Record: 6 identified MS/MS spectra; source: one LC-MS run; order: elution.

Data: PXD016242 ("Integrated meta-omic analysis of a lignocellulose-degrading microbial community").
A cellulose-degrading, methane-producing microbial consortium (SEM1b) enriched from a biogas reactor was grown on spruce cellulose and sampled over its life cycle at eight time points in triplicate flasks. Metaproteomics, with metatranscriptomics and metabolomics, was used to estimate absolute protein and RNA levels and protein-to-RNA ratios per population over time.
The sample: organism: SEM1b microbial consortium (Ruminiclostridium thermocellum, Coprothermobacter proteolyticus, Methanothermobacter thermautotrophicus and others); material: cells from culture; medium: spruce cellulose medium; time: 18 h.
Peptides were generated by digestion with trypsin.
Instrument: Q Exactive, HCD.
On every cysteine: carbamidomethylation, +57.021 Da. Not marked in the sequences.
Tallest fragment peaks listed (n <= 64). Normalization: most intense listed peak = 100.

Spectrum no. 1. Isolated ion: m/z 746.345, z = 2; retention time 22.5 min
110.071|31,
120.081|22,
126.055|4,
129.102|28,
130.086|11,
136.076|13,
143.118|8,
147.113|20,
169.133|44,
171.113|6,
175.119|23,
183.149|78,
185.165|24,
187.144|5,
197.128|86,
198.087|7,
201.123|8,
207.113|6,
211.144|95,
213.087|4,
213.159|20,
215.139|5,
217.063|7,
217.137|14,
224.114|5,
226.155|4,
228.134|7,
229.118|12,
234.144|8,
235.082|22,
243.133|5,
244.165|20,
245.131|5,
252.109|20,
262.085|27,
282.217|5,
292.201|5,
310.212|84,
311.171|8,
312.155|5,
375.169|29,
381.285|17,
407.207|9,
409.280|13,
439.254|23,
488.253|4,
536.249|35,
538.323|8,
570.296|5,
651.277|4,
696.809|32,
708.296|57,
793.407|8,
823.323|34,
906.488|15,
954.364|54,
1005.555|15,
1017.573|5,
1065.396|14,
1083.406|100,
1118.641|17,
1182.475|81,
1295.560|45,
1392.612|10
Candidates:
1. VPLVEMDGDEMTR [firm, 99%]
Elemental formula: C61H102N16O23S2; Share of listed intensity explained: 71%; Protein's organism: Acetivibrio thermocellus
Fragment ions: a2 at 169.133, y1 at 175.119, internal PL-CO at 183.149, internal LV-CO at 185.165, b2 at 197.128, internal VE-CO at 201.123, internal PL at 211.144, internal LV at 213.159, internal VE at 229.118, a3 at 282.217, b3-H2O at 292.201, b3 at 310.212, a4 at 381.285, y3 at 407.207, b4 at 409.280, internal PLVE at 439.254, y4 at 536.249, b5 at 538.323, internal PLVEM at 570.296, y5 at 651.277, y12++ at 696.809, y6 at 708.296, y7 at 823.323, y8 at 954.364, y9-H2O at 1065.396, y9 at 1083.406, y10 at 1182.475, y11 at 1295.560, y12 at 1392.612

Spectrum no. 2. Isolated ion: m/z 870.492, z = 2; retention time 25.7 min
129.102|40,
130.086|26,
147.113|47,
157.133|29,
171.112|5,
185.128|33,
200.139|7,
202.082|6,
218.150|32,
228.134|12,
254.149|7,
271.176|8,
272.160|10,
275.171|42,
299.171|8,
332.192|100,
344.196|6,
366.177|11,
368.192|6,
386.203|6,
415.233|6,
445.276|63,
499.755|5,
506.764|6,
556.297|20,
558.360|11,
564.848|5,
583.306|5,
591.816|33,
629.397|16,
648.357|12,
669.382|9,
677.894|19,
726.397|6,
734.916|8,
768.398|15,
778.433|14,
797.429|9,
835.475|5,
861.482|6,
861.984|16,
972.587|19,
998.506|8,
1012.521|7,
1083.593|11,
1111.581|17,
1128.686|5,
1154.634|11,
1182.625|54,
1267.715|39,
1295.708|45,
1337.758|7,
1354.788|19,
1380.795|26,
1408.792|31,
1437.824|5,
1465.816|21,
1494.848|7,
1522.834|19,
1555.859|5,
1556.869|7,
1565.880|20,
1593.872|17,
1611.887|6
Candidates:
1. ALSNPERPFVAILGGAK [firm, 99%]
Elemental formula: C79H130N22O22; Share of listed intensity explained: 95%; Protein's organism: Acetivibrio thermocellus
Fragment ions: y1-H2O at 129.102, y1-NH3 at 130.086, y1 at 147.113, a2 at 157.133, internal VA at 171.112, b2 at 185.128, y2-H2O at 200.139, internal SN at 202.082, y2 at 218.150, internal LGG at 228.134, b3-H2O at 254.149, b3 at 272.160, y3 at 275.171, internal LGGA at 299.171, y4 at 332.192, internal PFV at 344.196, b4-H2O at 368.192, b4 at 386.203, internal PFVA at 415.233, y5 at 445.276, b9++ at 506.764, b10++ at 556.297, y6 at 558.360, y11++ at 564.848, b11-NH3++ at 583.306, b11++ at 591.816, y7 at 629.397, b12++ at 648.357, y13-NH3++ at 669.382, y13++ at 677.894, y14-NH3++ at 726.397, y14++ at 734.916, b7 at 768.398, y15++ at 778.433, p-H2O++ at 861.482, p-NH3++ at 861.984, y10 at 972.587, b9 at 1012.521, a10 at 1083.593, b10 at 1111.581, y11 at 1128.686, a11 at 1154.634, b11 at 1182.625, a12 at 1267.715, b12 at 1295.708, y13-NH3 at 1337.758, y13 at 1354.788, a13 at 1380.795, b13 at 1408.792, a14 at 1437.824, b14 at 1465.816, a15 at 1494.848, b15 at 1522.834, y15 at 1555.859, y15 isotope at 1556.869, a16 at 1565.880, b16 at 1593.872

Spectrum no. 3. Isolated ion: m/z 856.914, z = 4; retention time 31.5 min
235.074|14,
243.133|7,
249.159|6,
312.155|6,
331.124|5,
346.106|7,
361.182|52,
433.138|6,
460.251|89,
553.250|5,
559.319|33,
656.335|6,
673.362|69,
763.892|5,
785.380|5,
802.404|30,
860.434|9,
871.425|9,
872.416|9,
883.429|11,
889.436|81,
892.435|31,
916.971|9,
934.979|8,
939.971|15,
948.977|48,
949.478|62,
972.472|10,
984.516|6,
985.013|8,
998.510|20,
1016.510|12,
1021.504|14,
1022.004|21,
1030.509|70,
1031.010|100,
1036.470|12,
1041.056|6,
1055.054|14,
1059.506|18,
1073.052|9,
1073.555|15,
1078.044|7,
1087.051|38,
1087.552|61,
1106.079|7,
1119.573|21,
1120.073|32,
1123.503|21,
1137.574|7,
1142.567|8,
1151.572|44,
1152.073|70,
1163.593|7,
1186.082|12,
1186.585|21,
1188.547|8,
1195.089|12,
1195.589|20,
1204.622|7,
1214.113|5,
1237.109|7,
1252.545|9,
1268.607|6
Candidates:
1. EVVM(ox)GIRPENIRDEEIYLESM(ox)SENVVEGR [good, 90%]
Elemental formula: C143H234N40O53S2; Share of listed intensity explained: 83%; Protein's organism: Acetivibrio thermocellus
Fragment ions: internal SM(ox) at 235.074, internal EI at 243.133, internal SEN at 331.124, y3 at 361.182, y4 at 460.251, y10-H2O++ at 553.250, y5 at 559.319, y6-NH3 at 656.335, y6 at 673.362, y7-NH3 at 785.380, y7 at 802.404, y8-H2O at 871.425, y8-NH3 at 872.416, b15-H2O++ at 883.429, y8 at 889.436, b15++ at 892.435, b16-H2O++ at 939.971, b16++ at 948.977, b16++ isotope at 949.478, y9-CH4SO at 972.472, b17-H2O++ at 1021.504, b17-H2O++ isotope at 1022.004, b17++ at 1030.509, b17++ isotope at 1031.010, y9 at 1036.470, y10-CH4SO at 1059.506, b18-H2O++ at 1078.044, b18++ at 1087.051, b18++ isotope at 1087.552, y10 at 1123.503, b19-H2O++ at 1142.567, b19++ at 1151.572, b19++ isotope at 1152.073, b20-H2O++ at 1186.082, b20-NH3++ at 1186.585, y11-CH4SO at 1188.547, b20++ at 1195.089, b20++ isotope at 1195.589, y11 at 1252.545, b21++ at 1268.607

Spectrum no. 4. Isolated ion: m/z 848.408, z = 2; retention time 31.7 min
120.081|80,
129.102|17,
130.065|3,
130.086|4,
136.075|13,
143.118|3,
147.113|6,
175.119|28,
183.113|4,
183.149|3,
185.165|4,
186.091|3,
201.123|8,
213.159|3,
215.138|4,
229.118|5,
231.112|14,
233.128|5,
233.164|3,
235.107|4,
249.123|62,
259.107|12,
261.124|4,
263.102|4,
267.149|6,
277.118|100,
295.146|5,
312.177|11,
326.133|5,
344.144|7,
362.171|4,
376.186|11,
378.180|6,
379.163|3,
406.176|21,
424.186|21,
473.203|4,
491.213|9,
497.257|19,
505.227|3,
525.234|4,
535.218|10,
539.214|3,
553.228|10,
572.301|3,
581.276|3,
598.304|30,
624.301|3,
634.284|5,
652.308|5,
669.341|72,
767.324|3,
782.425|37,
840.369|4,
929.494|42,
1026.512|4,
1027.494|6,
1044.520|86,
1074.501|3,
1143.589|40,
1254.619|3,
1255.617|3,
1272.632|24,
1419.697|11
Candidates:
1. EFFEVDFIATGQHR [firm, 99%]
Elemental formula: C78H110N20O23; Share of listed intensity explained: 86%; Protein's organism: Coprothermobacter proteolyticus
Fragment ions: Imm-F at 120.081, y1 at 175.119, internal EV-CO at 201.123, internal EV at 229.118, internal DF-CO at 235.107, a2 at 249.123, b2-H2O at 259.107, internal DF at 263.102, internal FF-CO at 267.149, b2 at 277.118, internal FF at 295.146, y2 at 312.177, internal EVD-H2O at 326.133, internal EVD at 344.144, internal VDF at 362.171, internal FEV at 376.186, b3-H2O at 406.176, b3 at 424.186, internal FEVD at 491.213, y4 at 497.257, a4 at 525.234, b4-H2O at 535.218, b4 at 553.228, y10++ at 572.301, y5-NH3 at 581.276, y5 at 598.304, b5-H2O at 634.284, y6 at 669.341, b6 at 767.324, y7 at 782.425, y8 at 929.494, y9-H2O at 1026.512, y9 at 1044.520, y10 at 1143.589, y11-H2O at 1254.619, y11-H2O isotope at 1255.617, y11 at 1272.632, y12 at 1419.697

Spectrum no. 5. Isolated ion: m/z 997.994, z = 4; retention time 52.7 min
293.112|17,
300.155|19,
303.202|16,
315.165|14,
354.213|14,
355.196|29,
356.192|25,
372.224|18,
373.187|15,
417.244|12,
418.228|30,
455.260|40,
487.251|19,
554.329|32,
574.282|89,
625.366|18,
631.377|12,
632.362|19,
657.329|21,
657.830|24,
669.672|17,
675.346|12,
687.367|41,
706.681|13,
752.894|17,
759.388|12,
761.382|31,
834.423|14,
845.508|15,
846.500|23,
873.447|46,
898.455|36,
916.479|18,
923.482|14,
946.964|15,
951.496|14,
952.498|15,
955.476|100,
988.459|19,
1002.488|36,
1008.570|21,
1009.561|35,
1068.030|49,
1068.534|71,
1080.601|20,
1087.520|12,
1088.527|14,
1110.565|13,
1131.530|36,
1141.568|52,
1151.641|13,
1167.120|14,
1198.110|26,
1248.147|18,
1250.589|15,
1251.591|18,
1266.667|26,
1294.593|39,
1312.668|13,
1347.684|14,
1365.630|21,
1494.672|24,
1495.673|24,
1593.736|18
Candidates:
1. KLDIDM(ox)IAPSHGPIYQNPDFIIEAYEEWISDQPK [good, 90%]
Elemental formula: C182H270N42O57S; Share of listed intensity explained: 42%; Protein's organism: Coprothermobacter proteolyticus
Fragment ions: internal YE at 293.112, y3-H2O at 354.213, y3-NH3 at 355.196, y3 at 372.224, y4 at 487.251, y5 at 574.282, b18+++ at 669.672, y6 at 687.367, b14++ at 752.894, b15++ at 834.423, y7 at 873.447, b16++ at 898.455, b8 at 916.479, b17-NH3++ at 946.964, b17++ at 955.476, y8 at 1002.488, y9 at 1131.530, y10 at 1294.593, y11 at 1365.630, y12 at 1494.672, y12 isotope at 1495.673

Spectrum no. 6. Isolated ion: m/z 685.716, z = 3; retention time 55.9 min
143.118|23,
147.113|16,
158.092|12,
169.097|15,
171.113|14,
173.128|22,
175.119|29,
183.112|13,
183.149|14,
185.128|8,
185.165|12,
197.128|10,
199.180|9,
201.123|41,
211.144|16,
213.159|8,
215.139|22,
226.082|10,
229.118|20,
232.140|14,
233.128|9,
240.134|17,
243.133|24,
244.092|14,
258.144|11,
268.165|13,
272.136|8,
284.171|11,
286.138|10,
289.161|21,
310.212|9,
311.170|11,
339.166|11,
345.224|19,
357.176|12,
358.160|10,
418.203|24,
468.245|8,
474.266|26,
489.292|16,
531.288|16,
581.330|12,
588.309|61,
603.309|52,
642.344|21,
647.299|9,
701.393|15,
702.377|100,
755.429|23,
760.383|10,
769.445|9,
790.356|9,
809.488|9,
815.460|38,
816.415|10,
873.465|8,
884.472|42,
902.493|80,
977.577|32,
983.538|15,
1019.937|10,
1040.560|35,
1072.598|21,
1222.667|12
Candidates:
1. KEAIEAIEVGISIVEELGR [firm, 99%]
Elemental formula: C90H155N23O31; Share of listed intensity explained: 64%; Protein's organism: Acetivibrio thermocellus
Fragment ions: internal GI-CO at 143.118, y1-NH3 at 158.092, internal GI at 171.113, internal IS-CO at 173.128, y1 at 175.119, internal IS-H2O at 183.112, internal AI at 185.128, internal IV-CO at 185.165, internal IS at 201.123, internal IV at 213.159, internal IE-CO at 215.139, internal EV at 229.118, y2 at 232.140, b2-H2O at 240.134, internal IE at 243.133, b2 at 258.144, internal EVG at 286.138, b3-H2O at 311.170, y3 at 345.224, internal VEE at 358.160, y4 at 474.266, y5 at 603.309, b6 at 642.344, y6 at 702.377, b7 at 755.429, y7 at 815.460, b8 at 884.472, y8 at 902.493, b9 at 983.538, b10 at 1040.560, y10 at 1072.598, b12-H2O at 1222.667